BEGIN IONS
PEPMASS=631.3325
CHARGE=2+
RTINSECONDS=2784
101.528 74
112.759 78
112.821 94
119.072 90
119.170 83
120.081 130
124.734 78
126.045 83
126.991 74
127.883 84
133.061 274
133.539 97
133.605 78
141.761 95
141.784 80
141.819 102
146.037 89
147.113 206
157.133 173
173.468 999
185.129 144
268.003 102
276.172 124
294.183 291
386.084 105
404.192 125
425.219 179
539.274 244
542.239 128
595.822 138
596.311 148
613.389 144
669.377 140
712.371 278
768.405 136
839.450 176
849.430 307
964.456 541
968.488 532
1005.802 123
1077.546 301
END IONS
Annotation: 147.113 [y1]; 294.183 [y2]; 712.371 [y6]; 849.430 [y7]; 425.219 [y7^2]; 964.456 [y8]; 1077.546 [y9]; 539.274 [y9^2]; 595.822 [y10^2]; 185.129 [b2]; 768.405 [b7]; 839.450 [b8]; 968.488 [b9]; 276.172 [y2-H2O]; 157.133 [a2]; 120.081 [imm. F]
Hits:
  ALIDHFAAEFK (prob. 0.99)
Chemical formula: C60H88N14O16
Calculated mass: 1260.6503 Da
Matched intensity: 52%
Backbone bonds with an ion: 9 of 10
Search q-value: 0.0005
Organism: Schizosaccharomyces japonicus
Measured neutral mass: 1260.650 Da
Stretches of unproven order: F6-A7

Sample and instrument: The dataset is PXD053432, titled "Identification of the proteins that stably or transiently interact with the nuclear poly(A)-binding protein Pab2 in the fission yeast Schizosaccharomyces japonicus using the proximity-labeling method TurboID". The sample analysed here came from Schizosaccharomyces japonicus. Conditions of this sample: material: vegetative cells; genotype: parental strain (untagged); treatment: no bait (parental control); extract: streptavidin enrichment of biotinylated proteins. The peptides result from digestion with trypsin. Run on Orbitrap Fusion, fragmented with HCD.